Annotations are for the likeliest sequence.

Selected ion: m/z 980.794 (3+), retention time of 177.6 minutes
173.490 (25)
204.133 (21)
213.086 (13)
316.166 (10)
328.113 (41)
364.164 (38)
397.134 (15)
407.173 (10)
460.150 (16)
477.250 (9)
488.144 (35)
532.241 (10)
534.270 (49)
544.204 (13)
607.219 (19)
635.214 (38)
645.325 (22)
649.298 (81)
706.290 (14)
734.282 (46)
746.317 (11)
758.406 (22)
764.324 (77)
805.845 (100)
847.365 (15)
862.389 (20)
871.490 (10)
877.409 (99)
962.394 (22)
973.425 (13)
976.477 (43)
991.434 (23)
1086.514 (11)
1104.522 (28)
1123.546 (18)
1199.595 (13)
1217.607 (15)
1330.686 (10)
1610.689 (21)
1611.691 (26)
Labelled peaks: 204.133 (y2 +GK) | 364.164 (y3 +C[Carbamidomethyl]) | 477.250 (y4 +L) | 534.270 (y5 +G) | 649.298 (y6 +N[Deamidated]) | 764.324 (y7 +D) | 877.409 (y8 +L) | 976.477 (y9 +V) | 1123.546 (y10 +F) | 1610.689 (y14) | 805.845 (y14++) | 862.389 (b9) | 991.434 (b10 +E) | 1104.522 (b11 +L) | 1217.607 (b12 +L) | 1330.686 (b13 +I) | 746.317 (y7-H2O) | 973.425 (b10-H2O) | 1086.514 (b11-H2O) | 1199.595 (b12-H2O) | 213.086 (int. PD) | 316.166 (int. PFA) | 328.113 (int. PDD) | 407.173 (int. C[Carbamidomethyl]FV) | 488.144 (int. PDDC[Carbamidomethyl]) | 532.241 (int. PFASE) | 635.214 (int. PDDC[Carbamidomethyl]F) | 645.325 (int. PFASEL) | 734.282 (int. PDDC[Carbamidomethyl]FV) | 1611.691 (y14 M+1)
Best hit: VADSSPFASELLIPDDC[Carbamidomethyl]FVLDN[Deamidated]GLC[Carbamidomethyl]GK
Posterior probability: 99%
Alternatives: -
Modifications: carbamidomethylation on C17, deamidation on N22 and carbamidomethylation on C25
Elemental formula: C128H198N30O45S2
Share of listed intensity explained: 85%
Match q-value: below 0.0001
Source protein: Macrophage-capping protein (Capg, Q99LB4)
Location: 267-293
Species: Mus musculus
Observed mass: 2939.360 Da
Stretches of unproven order: V1-S9, P14-C17, G26-K27

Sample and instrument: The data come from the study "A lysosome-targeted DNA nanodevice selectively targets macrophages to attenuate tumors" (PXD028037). Source species: Mus musculus. The peptides come from proteins digested with trypsin. Acquisition details: instrument Orbitrap Fusion Lumos, fragmentation HCD.